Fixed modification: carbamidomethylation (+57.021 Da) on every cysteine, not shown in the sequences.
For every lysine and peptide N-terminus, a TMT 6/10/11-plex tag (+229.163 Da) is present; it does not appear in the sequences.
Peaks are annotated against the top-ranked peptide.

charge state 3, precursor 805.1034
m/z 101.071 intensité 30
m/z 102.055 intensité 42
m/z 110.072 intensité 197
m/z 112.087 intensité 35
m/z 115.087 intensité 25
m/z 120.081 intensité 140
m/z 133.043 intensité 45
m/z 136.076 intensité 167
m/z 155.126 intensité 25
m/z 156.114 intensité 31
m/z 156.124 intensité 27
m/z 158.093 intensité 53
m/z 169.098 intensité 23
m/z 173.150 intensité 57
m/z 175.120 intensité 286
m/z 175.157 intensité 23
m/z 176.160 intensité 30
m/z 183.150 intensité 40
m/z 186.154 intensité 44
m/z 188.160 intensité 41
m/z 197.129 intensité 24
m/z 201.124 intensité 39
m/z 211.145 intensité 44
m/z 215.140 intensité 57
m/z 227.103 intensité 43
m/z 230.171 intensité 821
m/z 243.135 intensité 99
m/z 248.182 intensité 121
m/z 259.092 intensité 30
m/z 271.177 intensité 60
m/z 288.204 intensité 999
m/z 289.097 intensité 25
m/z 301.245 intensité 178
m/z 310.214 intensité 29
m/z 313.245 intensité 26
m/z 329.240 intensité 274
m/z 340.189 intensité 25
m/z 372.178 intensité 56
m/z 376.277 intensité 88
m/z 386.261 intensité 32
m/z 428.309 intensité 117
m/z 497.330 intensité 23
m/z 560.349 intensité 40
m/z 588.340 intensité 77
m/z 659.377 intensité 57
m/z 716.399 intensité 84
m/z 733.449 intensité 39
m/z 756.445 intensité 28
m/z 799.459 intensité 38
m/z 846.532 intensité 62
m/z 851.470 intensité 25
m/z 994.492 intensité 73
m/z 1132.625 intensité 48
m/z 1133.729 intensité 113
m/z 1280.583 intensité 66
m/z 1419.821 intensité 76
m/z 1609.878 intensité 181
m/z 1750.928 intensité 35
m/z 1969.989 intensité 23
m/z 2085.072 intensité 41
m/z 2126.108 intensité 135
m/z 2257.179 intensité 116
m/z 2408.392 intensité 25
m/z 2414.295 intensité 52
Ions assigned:
175.120: y1 +R
288.204: y2 +L
1133.729: y7
1419.821: y10 +NGD
2085.072: y16
329.240: b1 +V
428.309: b2 +V
588.340: b3 +C
659.377: b4 +A
716.399: b5 +G
994.492: b7 +YD
1280.583: b10 +NGD
1750.928: b12 +IK
2126.108: b15 +LFD
158.093: y1-NH3
271.177: y2-NH3
301.245: a1
560.349: a3
289.097: CAG internal
733.449: KLFD internal
112.087: imm R-NH3
120.081: imm F
133.043: imm C(cam)
136.076: imm Y
230.171: tag ion
Plausible peptides:
1. VVCAGYDNGDIKLFDLR (0.99)
Chemical formula: C102[13C]8H175N25[15N]2O31S | Monoisotopic mass: 2412.2877 Da | Precursor error: +0.3 ppm | Bond coverage: 10 of 16 | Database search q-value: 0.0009 | Protein match: Dynein axonemal assembly factor 10 (DNAAF10, Q96MX6) | Species: Homo sapiens | Order not shown by the fragments: Y6-D7, N8-D10, I11-K12, L13-D15

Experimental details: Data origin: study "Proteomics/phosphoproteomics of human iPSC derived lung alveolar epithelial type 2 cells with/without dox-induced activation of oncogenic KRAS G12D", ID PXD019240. Sample origin: Homo sapiens. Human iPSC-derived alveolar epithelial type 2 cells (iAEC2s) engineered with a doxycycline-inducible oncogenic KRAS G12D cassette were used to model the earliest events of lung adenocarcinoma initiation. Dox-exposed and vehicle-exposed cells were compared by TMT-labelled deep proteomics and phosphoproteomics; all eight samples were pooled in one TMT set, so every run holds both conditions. Peptides were generated by digestion with trypsin. The instrument was Q Exactive HF-X. Multiply charged fragments may be listed at their singly charged m/z, since the data were charge-deconvoluted.